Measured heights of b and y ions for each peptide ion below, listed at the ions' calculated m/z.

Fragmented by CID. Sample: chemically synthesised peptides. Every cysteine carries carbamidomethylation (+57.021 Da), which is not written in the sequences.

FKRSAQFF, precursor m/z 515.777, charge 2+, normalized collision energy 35
166.086 7 y1
276.171 2 b2
295.674 2 b5++
313.155 22 y2
359.703 6 b6++
378.195 9 y6++
432.272 8 b3
433.238 100 b7++
441.213 2 y3
442.243 27 y7++
590.341 9 b5
718.399 42 b6
755.383 10 y6
865.468 7 b7
883.478 2 y7

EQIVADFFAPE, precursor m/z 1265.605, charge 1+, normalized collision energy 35
610.287 1 y5
656.325 2 b6
803.393 5 b7
950.462 21 b8
1021.499 100 b9
1118.552 4 b10
1136.562 1 y10

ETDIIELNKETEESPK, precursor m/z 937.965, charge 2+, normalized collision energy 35
331.198 20 y3
346.124 10 b3
459.209 17 b4
460.240 17 y4
528.782 3 b9++
572.293 13 b5
587.801 7 y10++
589.283 10 y5
652.322 13 y11++
690.330 27 y6
701.335 17 b6
708.864 30 y12++
765.406 80 y13++
814.419 20 b7
819.373 37 y7
822.920 27 y14++
864.912 10 b15++
873.444 47 y15++
947.468 23 y8
1056.557 3 b9
1061.511 77 y9
1174.595 63 y10
1185.600 13 b10
1286.647 23 b11
1303.638 100 y11
1415.690 17 b12
1416.722 60 y12
1529.806 3 y13
1544.733 20 b13
1631.765 17 b14